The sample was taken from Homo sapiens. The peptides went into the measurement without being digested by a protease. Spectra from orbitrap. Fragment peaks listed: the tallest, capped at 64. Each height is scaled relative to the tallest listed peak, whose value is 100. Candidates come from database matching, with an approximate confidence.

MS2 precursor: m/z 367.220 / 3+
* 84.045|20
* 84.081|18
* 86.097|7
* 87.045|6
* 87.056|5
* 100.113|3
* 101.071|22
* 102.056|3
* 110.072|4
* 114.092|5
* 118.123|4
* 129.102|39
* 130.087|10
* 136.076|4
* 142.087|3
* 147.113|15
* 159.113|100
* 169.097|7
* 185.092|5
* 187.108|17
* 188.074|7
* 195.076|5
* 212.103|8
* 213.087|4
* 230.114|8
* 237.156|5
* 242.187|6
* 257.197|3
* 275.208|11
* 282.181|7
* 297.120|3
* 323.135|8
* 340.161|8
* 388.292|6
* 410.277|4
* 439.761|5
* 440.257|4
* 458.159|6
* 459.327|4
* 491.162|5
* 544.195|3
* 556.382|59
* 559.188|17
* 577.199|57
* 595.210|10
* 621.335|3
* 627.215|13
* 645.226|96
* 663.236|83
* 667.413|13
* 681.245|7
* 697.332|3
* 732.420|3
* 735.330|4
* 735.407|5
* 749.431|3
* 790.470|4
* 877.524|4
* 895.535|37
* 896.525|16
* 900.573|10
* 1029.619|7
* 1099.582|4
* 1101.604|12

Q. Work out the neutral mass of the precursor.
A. First m/z − 1.00728, then × 3: 1098.638 Da.

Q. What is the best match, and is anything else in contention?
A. SVQTQPAIKK
Reliability: high

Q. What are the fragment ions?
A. 84.045: imm(Q-NH3), 84.081: imm(K-NH3), 86.097: imm(L/I), 101.071: imm(Q), 129.102: y1-H2O, 130.087: y1-NH3, 147.113: y1, 159.113: a2, 169.097: b2-H2O, 187.108: b2, 257.197: y2-H2O, 275.208: y2, 282.181: int PAI, 388.292: y3, 410.277: int PAIK, 459.327: y4, 556.382: y5, 667.413: y6-NH3, 895.535: y8-H2O, 896.525: y8-NH3

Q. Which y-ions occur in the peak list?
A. y1, y2, y3, y4 and y5.